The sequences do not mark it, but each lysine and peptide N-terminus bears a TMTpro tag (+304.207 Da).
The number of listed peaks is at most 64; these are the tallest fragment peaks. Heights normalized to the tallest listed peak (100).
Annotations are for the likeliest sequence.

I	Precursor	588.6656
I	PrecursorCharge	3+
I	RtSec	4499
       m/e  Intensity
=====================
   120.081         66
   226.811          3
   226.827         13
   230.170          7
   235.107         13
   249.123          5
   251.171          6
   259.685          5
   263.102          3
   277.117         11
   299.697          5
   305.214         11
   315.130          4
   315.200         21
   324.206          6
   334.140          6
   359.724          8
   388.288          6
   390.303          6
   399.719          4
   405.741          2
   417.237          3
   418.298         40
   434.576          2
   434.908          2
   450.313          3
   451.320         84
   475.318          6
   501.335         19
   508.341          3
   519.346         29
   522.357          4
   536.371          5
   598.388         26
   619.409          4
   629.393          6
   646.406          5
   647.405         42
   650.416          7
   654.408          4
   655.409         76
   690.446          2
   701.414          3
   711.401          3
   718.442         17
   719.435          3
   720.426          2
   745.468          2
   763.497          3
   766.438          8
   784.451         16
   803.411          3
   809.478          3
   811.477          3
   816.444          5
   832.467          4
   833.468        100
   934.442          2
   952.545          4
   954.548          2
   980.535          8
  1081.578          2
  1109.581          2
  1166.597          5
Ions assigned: 120.08 [imm. F] | 235.11 [DF-CO internal] | 249.12 [FE-CO internal] | 263.10 [DF internal] | 277.12 [FE internal] | 299.70 [y2++] | 305.21 [cleaved tag] | 315.13 [QAD internal] | 334.14 [ADF internal] | 390.30 [a1] | 418.30 [b1] | 451.32 [y1] | 501.34 [b2-H2O] | 519.35 [b2] | 598.39 [y2] | 619.41 [a3] | 629.39 [b3-H2O] | 647.41 [b3] | 655.41 [y3] | 690.45 [a4] | 701.41 [b4-NH3] | 718.44 [b4] | 766.44 [y4-H2O] | 784.45 [y4] | 816.44 [b5-NH3] | 833.47 [b5] | 952.55 [a6] | 980.54 [b6] | 1081.58 [a7] | 1109.58 [b7] | 1166.60 [b8]
Candidates:
* LTQADFEGFK - 0.99
Mods: only the fixed ones | Calculated mass: 1762.9751 Da | Mass error: -0.1 ppm | Cleavages seen: 9 of 9 | Protein match: Antitoxin (Bd1708, Q6MMC8) | Location: 52-61 | Species: Bdellovibrio bacteriovorus | Precursor neutral mass: 1762.975 Da

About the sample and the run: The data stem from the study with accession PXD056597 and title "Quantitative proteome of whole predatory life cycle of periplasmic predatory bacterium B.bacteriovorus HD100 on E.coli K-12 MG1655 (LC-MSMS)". The sample derives from Bdellovibrio bacteriovorus HD100. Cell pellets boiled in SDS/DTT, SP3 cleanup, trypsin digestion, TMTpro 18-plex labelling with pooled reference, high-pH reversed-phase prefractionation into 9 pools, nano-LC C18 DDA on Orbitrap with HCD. Sample details: strain: HD100 and K-12 MG1655; material: cell pellet; genotype: wild type; medium: Ca/HEPES buffer. Proteolysis was carried out with trypsin. The instrument used was Orbitrap Fusion Lumos.